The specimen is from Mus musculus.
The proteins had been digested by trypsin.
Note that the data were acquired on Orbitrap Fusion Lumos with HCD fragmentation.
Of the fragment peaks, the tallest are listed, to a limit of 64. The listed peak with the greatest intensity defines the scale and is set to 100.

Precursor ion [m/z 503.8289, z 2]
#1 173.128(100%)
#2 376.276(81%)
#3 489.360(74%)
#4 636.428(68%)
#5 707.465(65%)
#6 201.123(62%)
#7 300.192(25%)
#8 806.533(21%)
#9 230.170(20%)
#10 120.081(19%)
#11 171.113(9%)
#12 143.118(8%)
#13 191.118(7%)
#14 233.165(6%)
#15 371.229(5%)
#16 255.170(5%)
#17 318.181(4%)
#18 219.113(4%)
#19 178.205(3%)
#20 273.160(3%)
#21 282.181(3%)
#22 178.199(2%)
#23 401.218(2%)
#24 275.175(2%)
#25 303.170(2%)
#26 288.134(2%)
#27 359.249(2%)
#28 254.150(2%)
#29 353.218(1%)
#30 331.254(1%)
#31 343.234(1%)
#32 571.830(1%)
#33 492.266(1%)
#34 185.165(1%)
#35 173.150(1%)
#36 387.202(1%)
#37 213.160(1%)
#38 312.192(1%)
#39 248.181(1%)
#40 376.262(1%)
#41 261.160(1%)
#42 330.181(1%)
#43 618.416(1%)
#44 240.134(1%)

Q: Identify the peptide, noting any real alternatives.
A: SIVAFLK(+229.16)
Assignment confidence: 98%

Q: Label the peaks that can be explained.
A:
ion	m/z
a2+	173.128
y1+	376.276
y2+	489.360
y3+	636.428
y4+	707.465
b2+	201.123
b3+	300.192
y5+	806.533
whole tag	230.170
imm(F)	120.081
internal-VA	171.113
internal-VA-CO	143.118
internal-AF-CO	191.118
internal-FL-CO	233.165
b4+	371.229
internal-VAF	318.181
internal-AF	219.113
b3-H2O+	282.181
y1-NH3+	359.249
b4-H2O+	353.218
a4+	343.234
internal-IV-CO	185.165
internal-IV	213.160
internal-FL	261.160
y3-H2O+	618.416

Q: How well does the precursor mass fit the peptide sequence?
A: Error +0.7 ppm vs. calculated m/z 503.8286.

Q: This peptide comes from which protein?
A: Protein disulfide-isomerase A5 (Pdia5, Q921X9), residues 128 to 134.